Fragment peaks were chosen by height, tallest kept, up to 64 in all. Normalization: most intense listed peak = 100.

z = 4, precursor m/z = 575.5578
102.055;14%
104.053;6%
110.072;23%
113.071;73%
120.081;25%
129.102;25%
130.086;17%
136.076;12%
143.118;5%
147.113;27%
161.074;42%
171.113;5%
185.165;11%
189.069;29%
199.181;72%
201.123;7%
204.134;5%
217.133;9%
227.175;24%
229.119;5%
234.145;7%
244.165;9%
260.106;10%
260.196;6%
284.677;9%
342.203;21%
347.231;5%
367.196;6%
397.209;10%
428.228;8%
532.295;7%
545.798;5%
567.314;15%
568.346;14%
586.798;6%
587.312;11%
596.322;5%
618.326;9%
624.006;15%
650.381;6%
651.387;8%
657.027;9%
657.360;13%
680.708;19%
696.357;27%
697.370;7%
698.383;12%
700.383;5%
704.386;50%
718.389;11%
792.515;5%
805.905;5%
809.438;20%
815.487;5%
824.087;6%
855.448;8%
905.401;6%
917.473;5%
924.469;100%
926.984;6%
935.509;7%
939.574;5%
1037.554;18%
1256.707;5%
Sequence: GMAAVPRLIAFTSEHSHFSLK (confidence 99%)
PTMs: none | Calculated mass: 2298.1943 Da | Precursor error: +3.4 ppm | Matched intensity: 39% | From protein: Glutamate decarboxylase 2 (Gad2, P48320) | Residues: 266-286 | Taxon: Mus musculus
Matched peaks: 704.386 [y19(3+)]; 161.074 [a2]; 189.069 [b2]; 147.113 [y1]; 129.102 [y1-H2O]; 120.081 [immonium F]; 110.072 [immonium H]; 680.708 [y18(3+)]; 130.086 [y1-NH3]; 624.006 [y16(3+)]; 102.055 [immonium E]; 657.360 [y17(3+) iso1]; 718.389 [y6]; 260.106 [b3]; 657.027 [y17(3+)]; 855.448 [y7]; 428.228 [y7(2+)]; 935.509 [y16(2+)]; 926.984 [y16-NH3(2+)]; 260.196 [y2]; 104.053 [immonium M]; 347.231 [y3]; 700.383 [y6-H2O]
Another precursor seems to contribute: LLDIEGLYSK [z=2] - 227.175 [b2]; 234.145 [y2]; 342.203 [b3]; 397.209 [y3]; 567.314 [y5]; 696.357 [y6]; 809.438 [y7]; 924.469 [y8]; 1037.554 [y9]

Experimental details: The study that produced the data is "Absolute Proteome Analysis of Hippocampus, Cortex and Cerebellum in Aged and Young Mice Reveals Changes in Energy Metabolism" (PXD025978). Taxonomy: Mus musculus. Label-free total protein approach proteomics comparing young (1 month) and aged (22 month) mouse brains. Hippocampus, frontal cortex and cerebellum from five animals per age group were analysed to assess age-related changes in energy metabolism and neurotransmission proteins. Sample details: strain: C57BL/10J; extract: SDS lysate, MED FASP LysC and trypsin digest. Enzyme: trypsin. Acquired on Q Exactive HF with HCD.